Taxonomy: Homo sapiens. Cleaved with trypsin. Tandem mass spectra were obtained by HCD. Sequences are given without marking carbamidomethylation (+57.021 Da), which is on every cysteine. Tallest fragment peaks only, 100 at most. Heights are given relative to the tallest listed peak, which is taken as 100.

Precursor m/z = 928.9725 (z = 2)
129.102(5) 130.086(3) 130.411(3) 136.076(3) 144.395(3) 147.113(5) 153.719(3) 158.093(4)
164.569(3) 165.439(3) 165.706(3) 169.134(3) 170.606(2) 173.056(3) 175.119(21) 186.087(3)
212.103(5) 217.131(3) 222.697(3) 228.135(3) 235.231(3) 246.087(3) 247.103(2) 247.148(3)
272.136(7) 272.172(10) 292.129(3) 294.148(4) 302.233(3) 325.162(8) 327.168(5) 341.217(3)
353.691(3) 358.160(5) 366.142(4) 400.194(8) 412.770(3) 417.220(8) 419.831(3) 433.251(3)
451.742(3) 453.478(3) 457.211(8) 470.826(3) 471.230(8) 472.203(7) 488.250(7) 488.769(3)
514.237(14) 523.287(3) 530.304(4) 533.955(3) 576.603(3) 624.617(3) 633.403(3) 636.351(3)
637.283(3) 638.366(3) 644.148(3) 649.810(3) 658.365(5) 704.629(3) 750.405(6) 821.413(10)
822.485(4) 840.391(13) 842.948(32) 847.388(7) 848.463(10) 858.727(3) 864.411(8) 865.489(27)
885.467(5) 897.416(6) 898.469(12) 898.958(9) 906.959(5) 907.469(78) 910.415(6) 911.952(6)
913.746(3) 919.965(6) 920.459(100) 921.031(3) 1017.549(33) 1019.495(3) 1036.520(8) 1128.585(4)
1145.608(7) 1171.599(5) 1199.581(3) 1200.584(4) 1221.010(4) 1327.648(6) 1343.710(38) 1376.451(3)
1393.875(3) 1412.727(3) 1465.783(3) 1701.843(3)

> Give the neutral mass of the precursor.
1855.930 Da, obtained as 2 × (m/z − 1.00728).

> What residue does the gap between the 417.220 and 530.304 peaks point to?
gap=113.084; residue=leucine or isoleucine (L/I); residue mass=113.084

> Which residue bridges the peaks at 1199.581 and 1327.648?
A residue mass of 128.059, that of glutamine (Q), matches the observed gap of 128.067.

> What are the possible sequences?
1) (carb)-EGQRPTQPVYQIQNR [secure]

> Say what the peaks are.
175.12 is y1 +R | 417.22 is y3 +QN | 530.30 is y4 +I | 658.37 is y5 +Q | 1017.55 is y8 +PVY | 1145.61 is y9 +Q | 1343.71 is y11 +PT | 750.41 is y12^2 +R | 842.95 is y14^2 +GQ | 173.06 is b1 +(carb)-E | 514.24 is b4 +GQR | 840.39 is b7 +PTQ | 1036.52 is b9 +PV | 1199.58 is b10 +Y | 1327.65 is b11 +Q | 158.09 is y1-17 | 272.14 is y2-17 | 400.19 is y3-17 | 1128.59 is y9-17 | 1019.50 is b9-17 | 919.97 is parent-18^2 | 920.46 is parent-17^2 | 186.09 is int GQ | 292.13 is int YQ | 327.17 is int PTQ | 488.25 is int QPVY | 523.29 is int PTQPV | 136.08 is Y immonium | 1200.58 is b10 13C

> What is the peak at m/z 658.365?
For m/z 658.365, the assignment is y5: the last 5 residues (QIQNR), charge 1+.

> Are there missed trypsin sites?
No missed sites.

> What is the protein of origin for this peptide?
Nonsense-mediated mRNA decay factor SMG9 (SMG9, Q9H0W8), residues 138 to 152.